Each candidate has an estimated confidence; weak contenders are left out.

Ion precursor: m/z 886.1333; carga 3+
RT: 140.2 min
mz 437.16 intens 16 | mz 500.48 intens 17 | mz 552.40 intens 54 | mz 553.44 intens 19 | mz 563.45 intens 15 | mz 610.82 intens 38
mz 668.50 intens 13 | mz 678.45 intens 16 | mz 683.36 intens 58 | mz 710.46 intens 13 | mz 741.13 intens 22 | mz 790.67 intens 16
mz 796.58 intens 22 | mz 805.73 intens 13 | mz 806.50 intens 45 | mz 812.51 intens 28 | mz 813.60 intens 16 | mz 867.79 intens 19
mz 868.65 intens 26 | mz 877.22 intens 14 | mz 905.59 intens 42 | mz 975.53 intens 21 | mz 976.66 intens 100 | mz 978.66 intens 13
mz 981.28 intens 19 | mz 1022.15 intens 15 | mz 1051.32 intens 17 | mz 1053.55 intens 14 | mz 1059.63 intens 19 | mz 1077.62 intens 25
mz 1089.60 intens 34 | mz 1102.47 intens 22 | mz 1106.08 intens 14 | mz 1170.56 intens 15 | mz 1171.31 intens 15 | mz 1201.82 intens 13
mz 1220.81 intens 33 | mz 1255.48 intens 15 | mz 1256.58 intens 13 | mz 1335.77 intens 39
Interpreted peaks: none made
Shortlist: no reliable match

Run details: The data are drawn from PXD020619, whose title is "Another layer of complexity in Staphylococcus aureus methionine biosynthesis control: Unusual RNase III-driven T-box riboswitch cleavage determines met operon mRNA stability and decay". Biological source: Staphylococcus aureus subsp. aureus str. Newman. Proteins were subjected to digestion with trypsin. Precursors were fragmented using CID. Fragment m/z values are accurate only to about 0.5.